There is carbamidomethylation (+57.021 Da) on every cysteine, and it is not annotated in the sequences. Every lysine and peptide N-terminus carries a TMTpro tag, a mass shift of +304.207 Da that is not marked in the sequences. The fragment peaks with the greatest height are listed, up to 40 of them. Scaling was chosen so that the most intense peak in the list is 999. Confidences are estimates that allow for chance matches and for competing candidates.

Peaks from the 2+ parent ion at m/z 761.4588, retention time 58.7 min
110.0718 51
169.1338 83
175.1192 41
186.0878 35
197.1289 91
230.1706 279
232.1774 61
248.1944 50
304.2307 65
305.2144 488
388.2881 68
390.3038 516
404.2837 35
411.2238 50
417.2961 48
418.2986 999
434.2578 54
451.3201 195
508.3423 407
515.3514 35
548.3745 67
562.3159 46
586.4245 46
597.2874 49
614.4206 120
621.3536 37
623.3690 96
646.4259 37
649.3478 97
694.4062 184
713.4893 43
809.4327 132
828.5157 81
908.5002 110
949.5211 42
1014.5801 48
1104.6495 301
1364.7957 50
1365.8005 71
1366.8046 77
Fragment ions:
- 451.3201: y1 +K
- 508.3423: y2 +G
- 623.3690: y3 +D
- 694.4062: y4 +A
- 809.4327: y5 +D
- 908.5002: y6 +V
- 418.2986: b1 +L
- 515.3514: b2 +P
- 614.4206: b3 +V
- 713.4893: b4 +V
- 828.5157: b5 +D
- 1014.5801: b7 +AD
- 390.3038: a1
- 586.4245: a3
- 169.1338: PV-CO internal
- 197.1289: PV internal
- 411.2238: PVVD internal
- 597.2874: PVVDAD internal
- 305.2144: cleaved tag
Possible peptides:
- LPVVDADGK: almost certain, 99%
Calculated mass: 1520.9059 Da; Explained intensity: 70%; Observed mass: 1520.903 Da

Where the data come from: Species sampled: Arabidopsis thaliana. Sample details: material: seedlings; medium: MS solid medium. Protease used: trypsin. Precursors were fragmented using HCD; instrument: Q Exactive HF.